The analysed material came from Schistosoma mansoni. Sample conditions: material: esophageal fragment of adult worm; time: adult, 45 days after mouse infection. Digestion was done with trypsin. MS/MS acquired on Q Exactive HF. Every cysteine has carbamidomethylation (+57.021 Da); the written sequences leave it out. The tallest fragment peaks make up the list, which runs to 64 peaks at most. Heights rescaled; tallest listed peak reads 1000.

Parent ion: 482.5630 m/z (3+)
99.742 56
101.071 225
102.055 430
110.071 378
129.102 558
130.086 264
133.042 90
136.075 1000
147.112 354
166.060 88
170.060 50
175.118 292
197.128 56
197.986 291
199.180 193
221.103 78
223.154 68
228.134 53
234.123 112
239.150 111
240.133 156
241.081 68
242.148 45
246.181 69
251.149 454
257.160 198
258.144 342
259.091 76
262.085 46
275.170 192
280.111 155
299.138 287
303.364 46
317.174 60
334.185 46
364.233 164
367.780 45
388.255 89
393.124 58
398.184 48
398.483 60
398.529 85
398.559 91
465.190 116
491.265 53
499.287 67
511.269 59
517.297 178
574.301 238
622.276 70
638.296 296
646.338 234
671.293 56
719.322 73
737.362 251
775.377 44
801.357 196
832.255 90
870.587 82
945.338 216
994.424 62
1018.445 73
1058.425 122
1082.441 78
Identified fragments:
- 147.112: y1
- 275.170: y2
- 388.255: y3
- 517.297: y4
- 646.338: y5
- 775.377: y6
- 1082.441: y8
- 364.233: b3
- 511.269: b4
- 671.293: b5
- 465.190: b7²⁺
- 1058.425: b8
- 129.102: y1-H2O
- 130.086: y1-NH3
- 257.160: y2-H2O
- 258.144: y2-NH3
- 499.287: y4-H2O
- 1018.445: y8-CH4SO
- 994.424: b8-CH4SO
- 199.180: a2
- 398.184: LHM[Oxidation] internal
- 101.071: Imm-Q
- 102.055: Imm-E
- 110.071: Imm-H
- 133.042: Imm-C(cam)
Call: LLHM[Oxidation]CEEEIQK
Conf.: 90%
Other contenders: LHLM[Oxidation]CEEEIQK, 5%
Two adjacent residues could be the other way round.
PTMs: oxidation on M4
Elemental formula: C60H100N16O21S2
Monoisotopic mass: 1444.6690 Da
Mass error: -1.3 ppm
Share of listed intensity explained: 45%
Backbone bonds with an ion: 8 of 10
Stretches of unproven order: L1-H3